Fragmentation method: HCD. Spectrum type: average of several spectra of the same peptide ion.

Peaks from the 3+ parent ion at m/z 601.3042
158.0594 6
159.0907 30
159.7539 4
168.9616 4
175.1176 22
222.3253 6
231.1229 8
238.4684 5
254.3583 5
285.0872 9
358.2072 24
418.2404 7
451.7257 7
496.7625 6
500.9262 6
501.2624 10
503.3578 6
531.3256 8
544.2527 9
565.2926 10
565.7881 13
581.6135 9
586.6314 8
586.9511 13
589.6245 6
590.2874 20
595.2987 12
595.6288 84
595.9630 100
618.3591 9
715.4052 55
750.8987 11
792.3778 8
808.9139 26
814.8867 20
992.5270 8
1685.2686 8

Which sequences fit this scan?
WDDKKHYNPSLKDR
Est. probability: 0.99
Next best: n/a

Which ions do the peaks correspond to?
175.12  y1 +R
418.24  y3 +KD
531.33  y4 +L
618.36  y5 +S
715.41  y6 +P
358.21  y6++
992.53  y8 +YN
496.76  y8++
565.29  y9++ +H
750.90  y12++ +DKK
544.25  b8++
792.38  b6-H2O
595.30  precursor-H2O+++
595.63  precursor-NH3+++
159.09  immonium W
565.79  y9++ isotope
595.96  precursor-NH3+++ isotope

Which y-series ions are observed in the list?
y1, y3, y4, y5, y6, y8, y9 and y12.

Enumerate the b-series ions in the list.
b8.